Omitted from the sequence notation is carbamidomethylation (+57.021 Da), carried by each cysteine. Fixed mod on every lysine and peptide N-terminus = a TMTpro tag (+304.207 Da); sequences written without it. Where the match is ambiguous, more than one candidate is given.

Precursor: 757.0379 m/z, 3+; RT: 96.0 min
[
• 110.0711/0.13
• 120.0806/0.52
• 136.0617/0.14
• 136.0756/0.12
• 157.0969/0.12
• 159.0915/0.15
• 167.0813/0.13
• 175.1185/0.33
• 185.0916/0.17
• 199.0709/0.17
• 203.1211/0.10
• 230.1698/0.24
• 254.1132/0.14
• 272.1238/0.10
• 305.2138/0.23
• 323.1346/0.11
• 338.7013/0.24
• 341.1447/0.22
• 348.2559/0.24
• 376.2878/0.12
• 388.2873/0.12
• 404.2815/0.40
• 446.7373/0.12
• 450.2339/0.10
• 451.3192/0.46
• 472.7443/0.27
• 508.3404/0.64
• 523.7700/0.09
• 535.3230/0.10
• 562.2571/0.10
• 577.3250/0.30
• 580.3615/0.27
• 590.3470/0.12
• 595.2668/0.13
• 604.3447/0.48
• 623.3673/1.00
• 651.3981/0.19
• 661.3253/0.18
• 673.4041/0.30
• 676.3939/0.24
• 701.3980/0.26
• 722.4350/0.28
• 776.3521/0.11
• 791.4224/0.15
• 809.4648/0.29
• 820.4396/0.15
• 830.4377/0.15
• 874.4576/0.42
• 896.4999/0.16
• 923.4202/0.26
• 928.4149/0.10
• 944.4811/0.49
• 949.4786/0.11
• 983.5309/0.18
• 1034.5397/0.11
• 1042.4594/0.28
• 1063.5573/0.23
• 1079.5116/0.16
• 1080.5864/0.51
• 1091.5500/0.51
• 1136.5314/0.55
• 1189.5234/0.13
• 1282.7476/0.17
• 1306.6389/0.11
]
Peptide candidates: {"VMS(+79.97)PENFPSSSVDGK": "very strong, 99%"}
Modified residues: phosphorylation on S3 | Molecular formula: C83[13C]14H156N19[15N]4O34PS | Monoisotopic mass: 2268.0994 Da | Mass error: -3.3 ppm | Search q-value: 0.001 | Source protein: Chromodomain helicase DNA binding protein 9 (Chd9, A0A0G2JXQ2) | Measured neutral mass: 2268.092 Da | Order taken from the database: S3-E5
Marked peaks: 451.3192 = y1; 508.3404 = y2; 623.3673 = y3; 722.4350 = y4; 809.4648 = y5; 896.4999 = y6; 983.5309 = y7; 1080.5864 = y8; 404.2815 = b1; 535.3230 = b2; 928.4149 = b5; 1042.4594 = b6; 1189.5234 = b7; 1063.5573 = y8-NH3; 604.3447 = b3-H3PO4; 701.3980 = b4-H3PO4; 830.4377 = b5-H3PO4; 944.4811 = b6-H3PO4; 1091.5500 = b7-H3PO4; 376.2878 = a1; 157.0969 = PS-CO internal; 167.0813 = PS-H2O internal; 185.0916 = PS internal; 254.1132 = PSS-H2O internal; 272.1238 = PSS internal; 323.1346 = PEN-H2O internal; 341.1447 = PEN internal; 120.0806 = imm F; 305.2138 = whole tag

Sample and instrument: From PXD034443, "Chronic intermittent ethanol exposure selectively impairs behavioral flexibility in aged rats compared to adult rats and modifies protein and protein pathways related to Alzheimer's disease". Source organism: Rattus norvegicus. Experimental condition: material: hippocampus; time: aged (70 weeks old at start); extract: phosphopeptide enrichment; tmt mix: ethanol gavage and water gavage rats; fraction: 11. Digested with trypsin. The measurements were made on Q Exactive HF.